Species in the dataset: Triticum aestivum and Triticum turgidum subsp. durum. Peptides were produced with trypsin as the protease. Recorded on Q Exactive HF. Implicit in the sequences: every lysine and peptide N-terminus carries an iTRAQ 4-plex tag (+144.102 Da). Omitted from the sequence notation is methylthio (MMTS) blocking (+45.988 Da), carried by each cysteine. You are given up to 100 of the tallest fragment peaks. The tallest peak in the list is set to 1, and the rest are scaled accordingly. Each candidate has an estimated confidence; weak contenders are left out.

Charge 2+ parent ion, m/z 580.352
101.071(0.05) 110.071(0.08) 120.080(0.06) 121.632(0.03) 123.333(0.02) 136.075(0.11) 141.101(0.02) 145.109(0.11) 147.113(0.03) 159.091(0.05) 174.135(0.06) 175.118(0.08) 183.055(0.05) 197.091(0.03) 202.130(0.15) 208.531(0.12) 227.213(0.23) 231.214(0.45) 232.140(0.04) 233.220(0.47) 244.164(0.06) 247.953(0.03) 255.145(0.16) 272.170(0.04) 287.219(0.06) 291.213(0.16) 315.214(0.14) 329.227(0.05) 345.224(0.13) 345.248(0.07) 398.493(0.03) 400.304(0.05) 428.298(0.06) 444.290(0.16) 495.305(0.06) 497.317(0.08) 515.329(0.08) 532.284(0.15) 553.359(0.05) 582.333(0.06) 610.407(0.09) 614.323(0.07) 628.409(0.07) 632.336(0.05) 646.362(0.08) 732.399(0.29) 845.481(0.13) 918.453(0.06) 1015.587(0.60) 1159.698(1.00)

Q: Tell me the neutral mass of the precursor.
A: Subtract 1.00728 from the m/z and multiply the result by 2: 1158.689 Da.

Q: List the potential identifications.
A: GLLSLPYPR
Confidence: near certain, 99%

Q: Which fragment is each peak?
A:
* 732.40 = y6
* 255.15 = y2-17
* 202.13 = b1
* 532.28 = y4
* 315.21 = b2
* 845.48 = y7
* 145.11 = whole tag
* 136.08 = imm Y
* 610.41 = b5-18
* 515.33 = b4
* 497.32 = b4-18
* 175.12 = y1
* 628.41 = b5
* 428.30 = b3
* 174.14 = a1
* 287.22 = a2
* 400.30 = a3
* 272.17 = y2

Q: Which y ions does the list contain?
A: y1, y2, y4, y6 and y7.

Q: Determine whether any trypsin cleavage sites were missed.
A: No missed cleavages.

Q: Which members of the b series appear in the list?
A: b1, b2, b3, b4 and b5.